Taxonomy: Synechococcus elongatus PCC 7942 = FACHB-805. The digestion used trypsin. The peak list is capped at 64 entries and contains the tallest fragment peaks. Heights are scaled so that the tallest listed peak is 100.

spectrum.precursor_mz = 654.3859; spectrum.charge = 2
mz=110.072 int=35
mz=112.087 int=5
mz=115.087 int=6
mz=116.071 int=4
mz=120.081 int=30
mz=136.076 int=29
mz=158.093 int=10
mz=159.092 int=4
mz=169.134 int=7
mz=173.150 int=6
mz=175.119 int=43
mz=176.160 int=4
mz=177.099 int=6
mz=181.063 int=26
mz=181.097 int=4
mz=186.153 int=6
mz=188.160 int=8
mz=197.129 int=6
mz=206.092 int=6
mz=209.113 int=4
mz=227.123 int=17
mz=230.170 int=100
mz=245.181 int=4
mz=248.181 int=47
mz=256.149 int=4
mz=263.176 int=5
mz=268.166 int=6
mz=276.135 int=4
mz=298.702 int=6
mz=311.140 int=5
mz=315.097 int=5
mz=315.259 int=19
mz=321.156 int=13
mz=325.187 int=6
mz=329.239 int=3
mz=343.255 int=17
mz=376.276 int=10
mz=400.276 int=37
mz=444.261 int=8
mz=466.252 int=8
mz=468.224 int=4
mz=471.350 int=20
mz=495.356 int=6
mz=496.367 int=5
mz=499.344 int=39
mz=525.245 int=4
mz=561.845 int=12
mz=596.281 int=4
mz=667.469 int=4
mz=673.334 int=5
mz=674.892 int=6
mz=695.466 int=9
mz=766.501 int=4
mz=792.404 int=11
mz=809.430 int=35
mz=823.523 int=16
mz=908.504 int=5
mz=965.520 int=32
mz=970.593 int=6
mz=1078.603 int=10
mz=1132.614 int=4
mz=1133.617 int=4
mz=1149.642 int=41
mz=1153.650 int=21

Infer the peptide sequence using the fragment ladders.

Converting the precursor at m/z 654.3859 (2+) to neutral mass gives 1306.757 Da.

y ladder from the C-terminus, baseline water + proton = 19.018:
y1 175.119: +156.101 = R
y? 809.430: +634.311 = a stretch that the mass alone does not identify
y? 908.504: +99.074 = V
y? 965.520: +57.016 = G
Remaining mass between the last y ion and MH+: 342.24 = L/I with the terminal +229.16

b ions in order from the N-terminus, measured from a proton (1.007):
b1 343.255: +342.248 = L/I with the terminal +229.16
b2 400.276: +57.021 = G
b3 499.344: +99.068 = V
b5 695.466: +196.122 = possibly P + V (order not shown)
b6 766.501: +71.035 = A
b7 823.523: +57.022 = G
b8 970.593: +147.070 = F
Mass difference, last b ion to MH+ minus H2O: 319.16 = possibly R + Y (order not shown)

Given the precursor mass, the b ion at 970.593 and the y ion at 175.119 break bonds that are 163.06 apart: Y

That gives [+229.1629]-LGV{196.122}AGFYR; these steps do not settle the rest. L stands for leucine or isoleucine, which have the same mass.

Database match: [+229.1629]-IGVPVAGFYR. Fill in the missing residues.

PV weighs 196.121, for the gap of 196.122.
Calculated mass 1306.760 Da; observed 1306.757 Da.

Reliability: 99%
Assigned peaks: 230.170 (tag ion) | 175.119 (y1) | 499.344 (b3) | 400.276 (b2) | 809.430 (y7) | 965.520 (y9) | 120.081 (immonium F) | 136.076 (immonium Y) | 471.350 (a3) | 315.259 (a1) | 343.255 (b1) | 823.523 (b7) | 321.156 (y2-NH3) | 792.404 (y7-NH3) | 158.093 (y1-NH3) | 695.466 (b5) | 169.134 (int(VP-CO)) | 197.129 (int(VP)) | 970.593 (b8) | 268.166 (int(PVA)) | 325.187 (int(PVAG)) | 112.087 (immonium R-NH3) | 311.140 (int(FY)) | 908.504 (y8) | 596.281 (y5-NH3) | 667.469 (a5) | 276.135 (int(AGF)) | 766.501 (b6) | 525.245 (y4-NH3) | 468.224 (y3-NH3)